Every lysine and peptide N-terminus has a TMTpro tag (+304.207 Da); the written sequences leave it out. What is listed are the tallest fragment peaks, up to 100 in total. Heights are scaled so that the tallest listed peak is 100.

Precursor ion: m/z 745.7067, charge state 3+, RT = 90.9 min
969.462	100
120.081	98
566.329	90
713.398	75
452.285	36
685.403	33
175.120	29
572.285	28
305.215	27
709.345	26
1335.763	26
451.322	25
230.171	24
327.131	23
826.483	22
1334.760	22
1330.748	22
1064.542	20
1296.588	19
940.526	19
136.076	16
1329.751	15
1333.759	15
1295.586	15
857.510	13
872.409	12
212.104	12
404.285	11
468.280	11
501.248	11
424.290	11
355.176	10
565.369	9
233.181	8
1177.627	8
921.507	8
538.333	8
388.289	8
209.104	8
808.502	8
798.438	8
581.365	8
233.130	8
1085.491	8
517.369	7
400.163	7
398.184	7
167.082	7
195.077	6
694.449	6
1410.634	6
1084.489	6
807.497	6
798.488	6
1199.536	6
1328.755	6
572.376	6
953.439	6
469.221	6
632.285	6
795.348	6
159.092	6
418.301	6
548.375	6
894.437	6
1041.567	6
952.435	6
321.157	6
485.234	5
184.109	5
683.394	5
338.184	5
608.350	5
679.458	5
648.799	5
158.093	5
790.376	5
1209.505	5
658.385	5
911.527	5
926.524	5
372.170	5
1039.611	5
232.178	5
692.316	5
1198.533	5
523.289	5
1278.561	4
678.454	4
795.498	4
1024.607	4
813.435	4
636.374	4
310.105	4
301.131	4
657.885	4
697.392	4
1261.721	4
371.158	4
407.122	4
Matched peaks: 175.120 y(1) | 338.184 y(2) | 501.248 y(3) | 572.285 y(4) | 709.345 y(5) | 355.176 y(5)++ | 872.409 y(6) | 969.462 y(7) | 485.234 y(7)++ | 1084.489 y(8) | 1198.533 y(9) | 1295.586 y(10) | 452.285 b(1) | 566.329 b(2) | 713.398 b(3) | 826.483 b(4) | 940.526 b(5) | 158.093 y(1)-NH3 | 321.157 y(2)-NH3 | 692.316 y(5)-NH3 | 952.435 y(7)-NH3 | 1278.561 y(10)-NH3 | 424.290 a(1) | 538.333 a(2) | 685.403 a(3) | 798.488 a(4) | 184.109 NP-CO internal | 209.104 HA internal | 212.104 NP internal | 301.131 YH internal | 327.131 PND internal | 372.170 YHA internal | 398.184 PYH internal | 469.221 PYHA internal | 632.285 PYHAY internal | 795.348 PYHAYY internal | 120.081 imm. F | 136.076 imm. Y | 305.215 tag ion | 953.439 y(7)-NH3 iso1 | 1085.491 y(8) iso1 | 1199.536 y(9) iso1 | 1296.588 y(10) iso1
Matches:
#1 FNFLNPNDPYHAYYR (99%)
Chemical formula: C100[13C]7H144N24[15N]2O27
Monoisotopic mass: 2234.0870 Da
Error: +5.0 ppm
Explained intensity: 64%
Backbone bonds with an ion: 14 of 14
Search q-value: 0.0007

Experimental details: Material from Mus musculus was analysed. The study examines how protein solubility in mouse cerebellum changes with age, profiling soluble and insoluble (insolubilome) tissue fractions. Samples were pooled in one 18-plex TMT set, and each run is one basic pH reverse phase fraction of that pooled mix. Enzyme used for proteolysis: trypsin. Setup: Orbitrap Exploris 480, HCD.